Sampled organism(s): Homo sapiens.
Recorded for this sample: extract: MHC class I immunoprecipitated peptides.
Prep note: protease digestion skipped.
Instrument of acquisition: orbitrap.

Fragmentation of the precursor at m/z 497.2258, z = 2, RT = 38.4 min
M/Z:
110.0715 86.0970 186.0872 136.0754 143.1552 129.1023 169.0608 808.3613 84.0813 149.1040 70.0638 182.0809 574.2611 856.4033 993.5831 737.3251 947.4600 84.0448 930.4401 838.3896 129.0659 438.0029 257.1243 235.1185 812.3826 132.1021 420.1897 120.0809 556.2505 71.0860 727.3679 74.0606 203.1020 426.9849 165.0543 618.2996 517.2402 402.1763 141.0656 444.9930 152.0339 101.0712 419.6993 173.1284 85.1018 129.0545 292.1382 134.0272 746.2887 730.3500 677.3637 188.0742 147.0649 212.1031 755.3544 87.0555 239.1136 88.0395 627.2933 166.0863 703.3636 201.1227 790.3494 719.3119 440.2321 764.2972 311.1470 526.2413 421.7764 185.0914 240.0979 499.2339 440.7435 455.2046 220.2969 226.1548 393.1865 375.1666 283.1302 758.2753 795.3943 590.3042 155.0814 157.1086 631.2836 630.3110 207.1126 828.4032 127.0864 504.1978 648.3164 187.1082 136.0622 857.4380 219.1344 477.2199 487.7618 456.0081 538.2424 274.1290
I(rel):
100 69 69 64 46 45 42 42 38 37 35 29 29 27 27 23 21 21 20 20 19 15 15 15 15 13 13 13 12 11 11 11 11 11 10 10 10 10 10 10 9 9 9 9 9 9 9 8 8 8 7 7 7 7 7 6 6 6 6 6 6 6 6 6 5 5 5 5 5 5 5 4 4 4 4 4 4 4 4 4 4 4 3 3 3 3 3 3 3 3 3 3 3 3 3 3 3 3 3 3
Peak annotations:
110.0715 Imm-H
186.0872 b2
136.0754 Imm-Y
169.0608 b2-NH3
808.3613 y7
70.0638 Imm-P
182.0809 y1
574.2611 b6
737.3251 y6
84.0448 Imm-Q-NH3
257.1243 b3
420.1897 b4
556.2505 b6-H2O
74.0606 Imm-T
517.2402 y4
402.1763 b4-H2O
101.0712 Imm-Q
292.1382 internal GPH
239.1136 b3-H2O
790.3494 y7-H2O
719.3119 y6-H2O
240.0979 b3-NH3
499.2339 y4-H2O
455.2046 internal YGPH
393.1865 internal GPHT
283.1302 y2
Suggested sequence: GQAYGPHTY
Match confidence: confident
Modifications: none | Precursor error: +1.9 ppm | Intensity explained: 43% | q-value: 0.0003 | From protein: Leukocyte receptor cluster member 8 (LENG8, Q96PV6) | Protein positions: 201-209 | Precursor neutral mass: 992.437 Da | Order not shown by the fragments: G1-Q2